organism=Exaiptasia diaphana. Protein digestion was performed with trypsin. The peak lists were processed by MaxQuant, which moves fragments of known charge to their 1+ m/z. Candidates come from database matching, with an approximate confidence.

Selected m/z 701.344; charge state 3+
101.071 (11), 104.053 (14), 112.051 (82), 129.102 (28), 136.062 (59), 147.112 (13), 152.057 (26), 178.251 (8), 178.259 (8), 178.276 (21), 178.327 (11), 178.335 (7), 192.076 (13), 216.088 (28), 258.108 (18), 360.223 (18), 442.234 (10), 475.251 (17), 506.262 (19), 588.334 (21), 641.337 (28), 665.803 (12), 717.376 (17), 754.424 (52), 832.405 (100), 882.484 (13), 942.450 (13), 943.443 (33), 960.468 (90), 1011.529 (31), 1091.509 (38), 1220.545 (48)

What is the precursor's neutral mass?
2101.010 Da. Working: subtract the proton mass 1.00728 from the m/z, then multiply by 3.

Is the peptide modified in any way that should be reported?
The answer is no.

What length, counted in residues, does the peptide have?
Its length is 18 residues.

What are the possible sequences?
AKQNQALQEMQDELDNVK (prob. 99%)

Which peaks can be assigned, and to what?
147.112 [y1] | 360.223 [y3] | 475.251 [y4] | 588.334 [y5] | 717.376 [y6] | 832.405 [y7] | 960.468 [y8] | 1091.509 [y9] | 1220.545 [y10] | 442.234 [b4] | 641.337 [b6] | 754.424 [b7] | 882.484 [b8] | 1011.529 [b9] | 506.262 [b9++] | 129.102 [y1-H2O] | 942.450 [y8-H2O] | 943.443 [y8-NH3] | 665.803 [y11-H2O++] | 258.108 [internal QE] | 101.071 [Imm-Q] | 104.053 [Imm-M]